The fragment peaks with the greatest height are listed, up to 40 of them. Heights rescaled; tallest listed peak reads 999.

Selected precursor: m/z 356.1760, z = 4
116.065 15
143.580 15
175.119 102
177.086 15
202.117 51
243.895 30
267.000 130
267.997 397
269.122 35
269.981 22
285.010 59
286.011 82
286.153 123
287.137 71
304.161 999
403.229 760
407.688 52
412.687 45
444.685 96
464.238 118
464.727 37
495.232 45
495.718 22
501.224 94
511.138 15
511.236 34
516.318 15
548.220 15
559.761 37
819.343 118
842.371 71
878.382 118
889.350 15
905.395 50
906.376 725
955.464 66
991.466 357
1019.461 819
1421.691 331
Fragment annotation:
ion	m/z
y1	175.12
y2	304.16
y3	403.23
y3^2	202.12
y4	516.32
b4	548.22
b6	819.34
b7	906.38
b8	1019.46
b9^2	559.76
y2-H2O	286.15
y2-NH3	287.14
y2-H2O^2	143.58
b7-CH4SO	842.37
b7-NH3	889.35
b7-H2O^2	444.69
b8-CH4SO	955.46
b8-H2O^2	501.22
a7	878.38
a8	991.47
Peptide: M(ox)REDRDSLVER, high
PTMs: oxidation on M1 | Chemical formula: C55H96N20O22S | Precursor error: +1.4 ppm | Backbone bonds with an ion: 6 of 10 | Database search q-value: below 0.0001 | Precursor neutral mass: 1420.675 Da

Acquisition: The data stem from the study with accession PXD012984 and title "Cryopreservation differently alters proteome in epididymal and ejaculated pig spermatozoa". The specimen is from Sus scrofa domesticus. Sperm pellets extracted in urea/thiourea/CHAPS buffer, cleaned by 1D SDS-PAGE, in-gel trypsin digestion; nanoLC C18 180 min gradient on TripleTOF 5600, data-dependent acquisition for the spectral library and SWATH for quantification. Sample details: material: spermatozoa. Enzyme: trypsin. Tandem mass spectra were obtained on TripleTOF 5600.